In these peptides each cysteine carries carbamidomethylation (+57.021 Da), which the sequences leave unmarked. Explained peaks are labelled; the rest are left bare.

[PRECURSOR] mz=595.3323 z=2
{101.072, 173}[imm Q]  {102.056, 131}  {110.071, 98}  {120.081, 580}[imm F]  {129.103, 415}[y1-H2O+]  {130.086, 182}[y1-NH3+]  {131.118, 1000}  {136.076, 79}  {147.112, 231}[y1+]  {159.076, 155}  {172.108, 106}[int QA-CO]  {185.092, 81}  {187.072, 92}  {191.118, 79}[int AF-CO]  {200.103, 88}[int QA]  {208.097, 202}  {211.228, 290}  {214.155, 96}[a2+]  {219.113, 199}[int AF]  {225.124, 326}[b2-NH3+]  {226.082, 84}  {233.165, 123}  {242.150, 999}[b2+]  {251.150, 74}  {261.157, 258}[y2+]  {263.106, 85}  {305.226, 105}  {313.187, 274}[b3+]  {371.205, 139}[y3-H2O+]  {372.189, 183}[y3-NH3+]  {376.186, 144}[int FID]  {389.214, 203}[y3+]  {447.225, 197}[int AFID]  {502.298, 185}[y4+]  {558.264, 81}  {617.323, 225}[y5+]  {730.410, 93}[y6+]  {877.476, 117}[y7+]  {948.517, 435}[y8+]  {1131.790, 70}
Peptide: IQAFIDIQNK (99%)
Molecular formula: C54H88N14O16
Monoisotopic mass: 1188.6503 Da
Precursor mass error: -0.2 ppm
Share of listed intensity explained: 68%
Backbone bonds with an ion: 8 of 9
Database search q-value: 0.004
From protein: Polyhydroxyalkanoate synthesis repressor PhaR (phaR, Q0KBP6)
Neutral mass: 1188.650 Da
Peptide ends: one end was not made by the enzyme

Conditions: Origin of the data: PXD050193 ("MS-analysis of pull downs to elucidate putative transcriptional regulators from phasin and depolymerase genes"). organism=Cupriavidus necator H16. Sample conditions: strain: Re2058/pCB113 (derived from H16); material: promoter pull-down eluate from crude protein extract; medium: mineral salts medium with canola oil and urea; treatment: promoter DNA pull-down. The enzyme used for digestion was trypsin. Data acquired on Q Exactive HF. The software merged each recognised isotope cluster into one peak at charge 1.